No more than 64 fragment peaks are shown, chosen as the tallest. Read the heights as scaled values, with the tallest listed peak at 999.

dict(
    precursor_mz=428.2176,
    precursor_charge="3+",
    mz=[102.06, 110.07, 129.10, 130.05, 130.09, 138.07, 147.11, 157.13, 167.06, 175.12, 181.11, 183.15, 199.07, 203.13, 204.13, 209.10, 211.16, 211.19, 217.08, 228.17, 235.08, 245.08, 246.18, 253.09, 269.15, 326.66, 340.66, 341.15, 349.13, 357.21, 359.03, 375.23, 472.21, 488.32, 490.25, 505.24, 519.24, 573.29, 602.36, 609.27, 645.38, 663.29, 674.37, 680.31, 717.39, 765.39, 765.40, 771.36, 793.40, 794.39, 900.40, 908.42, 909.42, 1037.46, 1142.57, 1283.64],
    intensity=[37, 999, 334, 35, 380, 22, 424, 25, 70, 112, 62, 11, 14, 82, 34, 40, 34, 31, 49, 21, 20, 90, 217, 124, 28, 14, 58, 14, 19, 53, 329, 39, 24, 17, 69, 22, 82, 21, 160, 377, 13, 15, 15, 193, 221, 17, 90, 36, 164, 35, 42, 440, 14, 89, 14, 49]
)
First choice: HAREDAIN(+0.98)EVK (prob. 0.99)
Molecular formula: C53H87N17O20 | Calculated mass: 1281.6313 Da | Share of listed intensity explained: 72% | Backbone bonds with an ion: 8 of 10 | Protein: Polyribonucleotide nucleotidyltransferase (pnp, P50849) | Protein positions: 264-274 | Taxon: Bacillus subtilis | Measured neutral mass: 1281.631 Da | Order not shown by the fragments: R3-D5
Assignments: y1 147.11; y2 246.18; y3 375.23; y4 490.25; y6 674.37; y10++ 573.29; b2 209.10; b5 609.27; b6 680.31; b6++ 340.66; b7 793.40; b8 908.42; b9 1037.46; b9++ 519.24; y1-H2O 129.10; y1-NH3 130.09; y2-H2O 228.17; y3-H2O 357.21; a2 181.11; a7 765.40; int. ED-CO 217.08; int. ED 245.08; E immonium 102.06; H immonium 110.07

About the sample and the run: Taxonomy: Bacillus subtilis subsp. subtilis str. 168. Proteolytic enzyme: trypsin. MS/MS acquired on Q Exactive.